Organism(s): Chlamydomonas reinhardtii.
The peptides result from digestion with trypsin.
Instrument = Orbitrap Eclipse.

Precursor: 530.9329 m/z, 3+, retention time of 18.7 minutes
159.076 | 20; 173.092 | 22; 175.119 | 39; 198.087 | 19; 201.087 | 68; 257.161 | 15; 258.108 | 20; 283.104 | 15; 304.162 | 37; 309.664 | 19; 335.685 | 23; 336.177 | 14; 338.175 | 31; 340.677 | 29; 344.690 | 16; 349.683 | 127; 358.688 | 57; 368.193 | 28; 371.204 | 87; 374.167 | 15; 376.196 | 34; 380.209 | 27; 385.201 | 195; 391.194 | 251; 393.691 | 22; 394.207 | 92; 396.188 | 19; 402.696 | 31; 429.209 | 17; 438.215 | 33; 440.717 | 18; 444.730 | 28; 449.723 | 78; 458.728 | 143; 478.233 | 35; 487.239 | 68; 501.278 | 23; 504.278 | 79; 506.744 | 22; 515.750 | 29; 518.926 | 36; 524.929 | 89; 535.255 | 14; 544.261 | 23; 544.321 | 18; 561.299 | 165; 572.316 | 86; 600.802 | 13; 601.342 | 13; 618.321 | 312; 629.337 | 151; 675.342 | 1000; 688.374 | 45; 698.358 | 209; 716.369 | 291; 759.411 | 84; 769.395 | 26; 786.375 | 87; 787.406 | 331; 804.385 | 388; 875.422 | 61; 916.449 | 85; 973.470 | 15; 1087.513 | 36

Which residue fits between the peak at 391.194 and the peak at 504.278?
The gap equals 113.084 and corresponds to leucine or isoleucine (L/I), which has a residue mass of 113.084.

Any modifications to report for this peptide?
Negative.

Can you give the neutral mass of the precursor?
1589.777 Da [(m/z − 1.00728) × 3].

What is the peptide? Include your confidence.
1. LRGSSAGSAEGGGLSER: 99%

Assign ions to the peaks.
159.076 = internal SA; 173.092 = internal AE-CO; 175.119 = y1; 201.087 = internal AE; 258.108 = internal AEG; 304.162 = y2; 309.664 = y6^2+; 338.175 = y7^2+; 349.683 = b8-H2O^2+; 358.688 = b8^2+; 374.167 = y3-NH3; 385.201 = b9-H2O^2+; 391.194 = y3; 393.691 = y8-H2O^2+; 394.207 = b9^2+; 402.696 = y8^2+; 429.209 = y9-H2O^2+; 438.215 = y9^2+; 449.723 = b10-H2O^2+; 458.728 = b10^2+; 478.233 = b11-H2O^2+; 487.239 = b11^2+; 501.278 = b5; 504.278 = y4; 506.744 = b12-H2O^2+; 515.750 = b12^2+; 524.929 = precursor-H2O^3+; 535.255 = b13-H2O^2+; 544.261 = b13^2+; 544.321 = a6; 561.299 = y5; 572.316 = b6; 600.802 = b14^2+; 601.342 = a7; 618.321 = y6; 629.337 = b7; 675.342 = y7; 688.374 = a8; 698.358 = b8-H2O; 716.369 = b8; 759.411 = a9; 769.395 = b9-H2O; 786.375 = y8-H2O; 787.406 = b9; 804.385 = y8; 875.422 = y9; 916.449 = b10; 973.470 = b11; 1087.513 = b13